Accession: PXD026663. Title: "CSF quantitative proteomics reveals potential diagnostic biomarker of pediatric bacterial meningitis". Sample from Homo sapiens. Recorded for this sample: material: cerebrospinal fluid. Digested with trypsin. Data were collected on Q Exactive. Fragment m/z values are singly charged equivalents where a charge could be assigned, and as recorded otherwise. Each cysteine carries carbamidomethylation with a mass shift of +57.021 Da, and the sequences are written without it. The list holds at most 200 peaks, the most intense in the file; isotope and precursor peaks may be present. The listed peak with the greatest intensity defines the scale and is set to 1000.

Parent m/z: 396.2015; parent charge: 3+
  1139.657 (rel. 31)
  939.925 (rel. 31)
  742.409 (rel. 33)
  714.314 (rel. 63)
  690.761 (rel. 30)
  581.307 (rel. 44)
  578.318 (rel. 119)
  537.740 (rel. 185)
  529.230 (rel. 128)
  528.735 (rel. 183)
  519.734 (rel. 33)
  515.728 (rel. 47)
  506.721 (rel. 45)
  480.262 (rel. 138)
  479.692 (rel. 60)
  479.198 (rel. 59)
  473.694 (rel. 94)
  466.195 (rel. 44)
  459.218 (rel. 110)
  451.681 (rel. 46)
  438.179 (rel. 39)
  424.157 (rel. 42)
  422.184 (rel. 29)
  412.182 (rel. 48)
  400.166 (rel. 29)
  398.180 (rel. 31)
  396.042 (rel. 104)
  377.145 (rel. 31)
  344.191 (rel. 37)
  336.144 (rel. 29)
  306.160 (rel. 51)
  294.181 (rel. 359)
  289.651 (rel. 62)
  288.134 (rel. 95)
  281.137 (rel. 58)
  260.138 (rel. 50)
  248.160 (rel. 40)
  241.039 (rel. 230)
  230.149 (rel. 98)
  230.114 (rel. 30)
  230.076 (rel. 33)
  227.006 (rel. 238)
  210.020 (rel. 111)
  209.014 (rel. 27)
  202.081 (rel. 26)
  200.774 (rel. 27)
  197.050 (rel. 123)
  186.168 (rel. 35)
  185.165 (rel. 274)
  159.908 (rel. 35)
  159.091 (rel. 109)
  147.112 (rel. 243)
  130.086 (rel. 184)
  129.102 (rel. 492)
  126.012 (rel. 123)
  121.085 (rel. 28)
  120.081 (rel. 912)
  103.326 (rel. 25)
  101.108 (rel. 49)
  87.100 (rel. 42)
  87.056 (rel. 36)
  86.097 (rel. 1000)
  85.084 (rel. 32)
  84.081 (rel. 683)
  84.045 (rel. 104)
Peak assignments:
imm F 120.081
imm K-NH3 84.081
y1-H2O 129.102
y2 294.181
y1 147.112
y1-NH3 130.086
y3 480.262
b4 459.218
imm W 159.091
b2 230.149
imm K 101.108
y4 581.307
b3 344.191
imm N 87.056
imm K-NH3 13C 85.084
int(NDF) 377.145
b4++ 230.114
imm F 13C 121.085
Best hit: TKNDFTWFK
P(correct): 0.99
PTMs: none
Calculated mass: 1185.5819 Da
Precursor error: +0.7 ppm
Explained intensity: 45%
Bonds covered: 7 of 8
Observed mass: 1185.583 Da
Order taken from the database: T1-K2